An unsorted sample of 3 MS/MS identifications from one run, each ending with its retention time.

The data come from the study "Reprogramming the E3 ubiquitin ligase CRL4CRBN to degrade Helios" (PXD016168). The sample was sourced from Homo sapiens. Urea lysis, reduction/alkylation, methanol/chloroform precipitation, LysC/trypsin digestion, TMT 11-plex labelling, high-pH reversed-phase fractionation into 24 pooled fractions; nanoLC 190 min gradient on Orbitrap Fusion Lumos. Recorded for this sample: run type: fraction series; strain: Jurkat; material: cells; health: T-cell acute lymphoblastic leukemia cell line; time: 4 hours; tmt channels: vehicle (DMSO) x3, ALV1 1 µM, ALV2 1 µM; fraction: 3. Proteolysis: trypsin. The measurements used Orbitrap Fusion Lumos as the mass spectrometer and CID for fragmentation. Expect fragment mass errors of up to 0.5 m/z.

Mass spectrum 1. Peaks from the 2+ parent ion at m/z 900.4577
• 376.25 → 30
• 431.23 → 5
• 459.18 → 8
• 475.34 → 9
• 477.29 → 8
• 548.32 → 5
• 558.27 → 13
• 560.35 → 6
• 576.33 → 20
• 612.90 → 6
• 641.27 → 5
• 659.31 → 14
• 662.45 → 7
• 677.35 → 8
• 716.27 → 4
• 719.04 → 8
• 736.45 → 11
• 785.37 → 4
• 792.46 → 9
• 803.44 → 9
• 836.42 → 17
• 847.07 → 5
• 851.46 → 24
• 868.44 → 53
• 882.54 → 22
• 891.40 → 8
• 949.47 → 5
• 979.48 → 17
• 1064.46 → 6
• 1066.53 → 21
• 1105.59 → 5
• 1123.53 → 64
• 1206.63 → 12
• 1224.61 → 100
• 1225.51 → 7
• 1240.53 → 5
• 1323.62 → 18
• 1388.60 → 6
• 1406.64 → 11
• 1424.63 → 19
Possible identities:
  ESFLVTGSQDC(cam)TVK(tmt) - 99%
Peak labels:
y1 376.25
y2 475.34
y4 736.45
y5 851.46
y6 979.48
y7 1066.53
y8 1123.53
y9 1224.61
y9²⁺ 612.90
y10 1323.62
y10²⁺ 662.45
y11²⁺ 719.04
y12²⁺ 792.46
y13²⁺ 836.42
b4 477.29
b6 677.35
b9 949.47
b10 1064.46
b13 1424.63
y8-H2O 1105.59
y9-H2O 1206.63
b4-H2O 459.18
b5-H2O 558.27
b6-H2O 659.31
b7-H2O 716.27
b8-H2O 803.44
b13-H2O 1406.64
a5 548.32
b5 or y3 576.33
parent-H2O²⁺ 891.40
y9 isotope 1225.51
Recorded at 60.6 min

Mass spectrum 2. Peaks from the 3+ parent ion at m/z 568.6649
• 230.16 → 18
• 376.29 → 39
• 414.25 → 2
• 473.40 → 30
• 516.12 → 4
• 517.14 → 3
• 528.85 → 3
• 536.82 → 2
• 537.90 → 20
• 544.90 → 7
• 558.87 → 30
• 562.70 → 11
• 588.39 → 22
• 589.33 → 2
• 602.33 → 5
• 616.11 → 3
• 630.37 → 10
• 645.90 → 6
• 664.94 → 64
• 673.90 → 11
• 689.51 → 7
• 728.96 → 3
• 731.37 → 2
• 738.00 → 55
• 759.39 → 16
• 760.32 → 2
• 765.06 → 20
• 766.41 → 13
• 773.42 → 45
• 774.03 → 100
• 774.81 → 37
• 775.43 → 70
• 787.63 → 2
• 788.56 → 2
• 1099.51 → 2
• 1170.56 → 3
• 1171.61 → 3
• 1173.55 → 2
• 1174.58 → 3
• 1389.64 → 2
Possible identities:
  (tmt)-PSSEEK(tmt)PDK(tmt) - 99%
Peak labels:
y1 376.29
y3 588.39
y5²⁺ 537.90
y6²⁺ 602.33
y7²⁺ 645.90
y8²⁺ 689.51
b2 414.25
b4 630.37
b5 759.39
b6²⁺ 558.87
b8²⁺ 664.94
y5-H2O²⁺ 528.85
y4²⁺ or a3 473.40
parent-H2O³⁺ 562.70
y3 isotope 589.33
b5 isotope 760.32
Recorded at 16.0 min

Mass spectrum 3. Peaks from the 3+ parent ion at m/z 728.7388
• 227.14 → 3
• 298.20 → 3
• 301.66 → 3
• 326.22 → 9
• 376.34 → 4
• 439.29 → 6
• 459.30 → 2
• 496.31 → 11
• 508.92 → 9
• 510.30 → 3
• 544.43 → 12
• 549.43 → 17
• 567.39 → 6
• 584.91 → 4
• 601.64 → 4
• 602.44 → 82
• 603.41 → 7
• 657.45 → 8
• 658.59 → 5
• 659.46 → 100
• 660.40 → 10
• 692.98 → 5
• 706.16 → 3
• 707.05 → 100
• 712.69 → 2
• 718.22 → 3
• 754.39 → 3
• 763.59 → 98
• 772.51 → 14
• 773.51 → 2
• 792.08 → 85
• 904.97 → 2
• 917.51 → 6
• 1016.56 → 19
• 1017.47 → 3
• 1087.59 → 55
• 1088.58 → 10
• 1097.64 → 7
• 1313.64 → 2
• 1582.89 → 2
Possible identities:
  (tmt)-YTPYYVAPEVLGPEK(tmt) - 99%
Peak labels:
y1 376.34
y3 602.44
y3²⁺ 301.66
y4 659.46
y5 772.51
y8 1097.64
y8²⁺ 549.43
y9²⁺ 584.91
b4 754.39
b5 917.51
b5²⁺ 459.30
b6 1016.56
b6²⁺ 508.92
b7 1087.59
b7²⁺ 544.43
b9 1313.64
b9²⁺ 657.45
b10²⁺ 707.05
b11²⁺ 763.59
b12 1582.89
b12²⁺ 792.08
b14²⁺ 904.97
y3 isotope 603.41
y4 isotope 660.40
y5 isotope 773.51
b6 isotope 1017.47
b7 isotope 1088.58
Recorded at 153.6 min